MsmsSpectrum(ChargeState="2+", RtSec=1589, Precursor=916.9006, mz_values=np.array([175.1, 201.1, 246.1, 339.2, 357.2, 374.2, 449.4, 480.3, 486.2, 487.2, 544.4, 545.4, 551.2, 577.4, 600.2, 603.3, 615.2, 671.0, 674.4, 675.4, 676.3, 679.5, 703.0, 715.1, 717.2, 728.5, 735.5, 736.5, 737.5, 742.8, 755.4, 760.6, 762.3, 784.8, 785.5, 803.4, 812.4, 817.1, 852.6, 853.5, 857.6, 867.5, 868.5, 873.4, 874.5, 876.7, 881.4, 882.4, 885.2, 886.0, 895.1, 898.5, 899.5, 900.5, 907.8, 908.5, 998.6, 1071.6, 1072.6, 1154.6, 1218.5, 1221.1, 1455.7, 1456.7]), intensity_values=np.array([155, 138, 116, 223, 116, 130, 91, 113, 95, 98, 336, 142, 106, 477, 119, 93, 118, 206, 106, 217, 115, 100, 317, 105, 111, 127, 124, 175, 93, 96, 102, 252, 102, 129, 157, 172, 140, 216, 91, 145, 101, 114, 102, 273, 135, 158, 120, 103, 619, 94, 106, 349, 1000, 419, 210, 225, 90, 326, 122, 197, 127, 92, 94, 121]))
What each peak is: y1 (175.1), b2 (201.1), y2 (246.1), y3 (374.2), b5 (486.2), y4 (487.2), y5 (544.4), y5 M+1 (545.4), b6 (615.2), y12++ (674.4), y6 (675.4), y6 M+1 (676.3), y13++ (703.0), y14++ (760.6), b7 (762.3), y7 (812.4), y15++ (817.1), y8-H2O or y16++ (881.4), y8 (899.5), y8 M+1 (900.5), y10 (1071.6), y10 M+1 (1072.6), y11 (1218.5)
Candidates, best first:
1. AEIDGEM(ox)GDSHMGLQAR - secure
Mods: oxidation on M7; Formula: C72H117N23O29S2; Calculated monoisotopic mass: 1831.7829 Da; Matched intensity: 43%; Bond coverage: 14 of 16; Residues whose order the peaks leave open: A1-E2, G8-D9

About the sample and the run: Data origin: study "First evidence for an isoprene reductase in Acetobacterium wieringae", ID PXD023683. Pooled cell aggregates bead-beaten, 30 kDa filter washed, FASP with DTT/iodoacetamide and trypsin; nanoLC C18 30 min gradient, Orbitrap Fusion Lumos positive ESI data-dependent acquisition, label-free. Sample conditions: organism: enrichment culture (Acetobacterium wieringae and Comamonas sp.); material: cells; medium: H2/bicarbonate minimal medium; treatment: no isoprene; time: 10 days. The protease used was trypsin. Spectra were acquired by HCD fragmentation; the instrument was Orbitrap Fusion Lumos. Low-resolution MS/MS; allow 0.5 m/z on fragment masses.